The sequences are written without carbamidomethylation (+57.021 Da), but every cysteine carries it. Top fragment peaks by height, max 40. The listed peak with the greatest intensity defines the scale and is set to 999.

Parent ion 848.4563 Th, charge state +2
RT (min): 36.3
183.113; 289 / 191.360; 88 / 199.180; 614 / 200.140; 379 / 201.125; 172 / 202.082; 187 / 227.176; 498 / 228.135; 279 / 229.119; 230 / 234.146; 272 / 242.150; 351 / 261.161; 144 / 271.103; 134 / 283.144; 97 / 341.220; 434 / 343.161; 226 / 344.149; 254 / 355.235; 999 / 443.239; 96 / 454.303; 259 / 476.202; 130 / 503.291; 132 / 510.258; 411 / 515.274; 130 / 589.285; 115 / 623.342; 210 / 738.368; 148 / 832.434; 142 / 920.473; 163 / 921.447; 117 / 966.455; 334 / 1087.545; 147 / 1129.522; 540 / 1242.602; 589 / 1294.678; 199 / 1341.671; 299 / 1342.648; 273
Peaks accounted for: a2 199.18, int(QV-CO) 200.14, int(DI-CO) 201.13, b2 227.18, int(QV) 228.14, int(DI) 229.12, y2 234.15, int(LQ) 242.15, int(IF) 261.16, int(LQV) 341.22, int(NDI) 343.16, b3 355.24, b4 454.30, y4 510.26, y5 623.34, y6 738.37, y8 966.46, y9 1129.52, y10 1242.60, y11 1341.67
Assignment: ILQVLYNNDIFESK
How sure: confident
Alternatives: nothing close
PTMs: none; Elemental formula: C78H122N18O24; Monoisotopic mass: 1694.8879 Da; Precursor error: +6.0 ppm; Matched intensity: 73%; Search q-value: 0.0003; Precursor neutral mass: 1694.898 Da; Specificity: one end was not made by the enzyme; Stretches of unproven order: F11-E12, S13-K14

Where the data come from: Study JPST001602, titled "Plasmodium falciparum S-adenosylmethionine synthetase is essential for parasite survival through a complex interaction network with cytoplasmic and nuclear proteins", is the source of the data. Conditions of this sample: organism: Plasmodium falciparum; strain: NF54; extract: streptavidin pull-down of biotinylated proteins; method: nanoLC-MS/MS Orbitrap Exploris 480 DDA positive mode. The digest was prepared with trypsin. MS/MS fragmentation: HCD.